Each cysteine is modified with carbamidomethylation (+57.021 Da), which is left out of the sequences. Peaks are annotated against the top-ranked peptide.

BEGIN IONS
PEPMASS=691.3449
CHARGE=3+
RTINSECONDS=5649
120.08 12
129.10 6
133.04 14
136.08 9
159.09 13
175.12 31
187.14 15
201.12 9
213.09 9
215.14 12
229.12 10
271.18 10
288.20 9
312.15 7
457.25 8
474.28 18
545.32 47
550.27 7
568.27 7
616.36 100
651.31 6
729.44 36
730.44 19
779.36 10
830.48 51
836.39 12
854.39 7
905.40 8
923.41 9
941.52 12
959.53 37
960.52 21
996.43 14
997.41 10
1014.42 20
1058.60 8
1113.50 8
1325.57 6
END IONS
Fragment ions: 616.36 (y5), 830.48 (y7), 545.32 (y4), 959.53 (y8), 729.44 (y6), 175.12 (y1), 1014.42 (b9), 474.28 (y3), 187.14 (int. TI-CO), 996.43 (b9-H2O), 133.04 (imm(C(cam))), 159.09 (imm(W)), 836.39 (b8-H2O), 215.14 (int. TI), 941.52 (y8-H2O), 779.36 (b7-H2O), 997.41 (b9-NH3), 229.12 (int. VE), 271.18 (y2-NH3), 201.12 (int. VE-CO), 288.20 (y2), 457.25 (y3-NH3), 1113.50 (b10), 1058.60 (y9), 854.39 (b8), 568.27 (b5), 550.27 (b5-H2O), 651.31 (b6-H2O), 1325.57 (b12-H2O)
ID: ESTIHTQGCVETIAAWLR (99%)
Modified residues: only the fixed ones
Elemental formula: C89H142N26O29S
Monoisotopic mass: 2071.0157 Da
Explained intensity: 85%
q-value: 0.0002
Order not fixed by the main ion series: E1-H5, T6-G8

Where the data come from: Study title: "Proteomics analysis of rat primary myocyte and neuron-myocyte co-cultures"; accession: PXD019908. The biological source of the sample is Rattus norvegicus. Experimental condition: material: neonatal cardiomyocyte and sympathetic neuron co-culture cells; treatment: co-culture with sympathetic stellate neurons. Proteolytic enzyme: trypsin. These spectra were measured on Q Exactive.